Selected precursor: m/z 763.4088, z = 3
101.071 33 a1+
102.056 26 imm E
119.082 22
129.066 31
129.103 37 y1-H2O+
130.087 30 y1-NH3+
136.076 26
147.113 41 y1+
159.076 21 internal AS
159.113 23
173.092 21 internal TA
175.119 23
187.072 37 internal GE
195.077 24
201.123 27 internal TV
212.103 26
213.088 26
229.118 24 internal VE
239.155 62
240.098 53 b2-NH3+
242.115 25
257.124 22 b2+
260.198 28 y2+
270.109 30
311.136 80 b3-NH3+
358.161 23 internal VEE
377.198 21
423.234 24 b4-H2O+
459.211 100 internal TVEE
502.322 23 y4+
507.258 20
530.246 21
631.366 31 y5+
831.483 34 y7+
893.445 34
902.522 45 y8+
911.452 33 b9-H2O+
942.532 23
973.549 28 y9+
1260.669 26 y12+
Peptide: QQALTQTASVGETAATVEEIIK
Probability: 90%
Formula: C97H166N26O37; Theoretical neutral mass: 2287.1907 Da; Error: +6.0 ppm; Explained intensity: 66%; Cleavages seen: 9 of 21; Measured neutral mass: 2287.205 Da

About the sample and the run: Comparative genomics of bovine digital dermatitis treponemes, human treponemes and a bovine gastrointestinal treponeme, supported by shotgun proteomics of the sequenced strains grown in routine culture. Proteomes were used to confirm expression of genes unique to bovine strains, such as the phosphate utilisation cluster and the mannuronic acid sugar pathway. Sample details: material: cell pellet. For digestion, trypsin was used. Spectrometer: Q Exactive.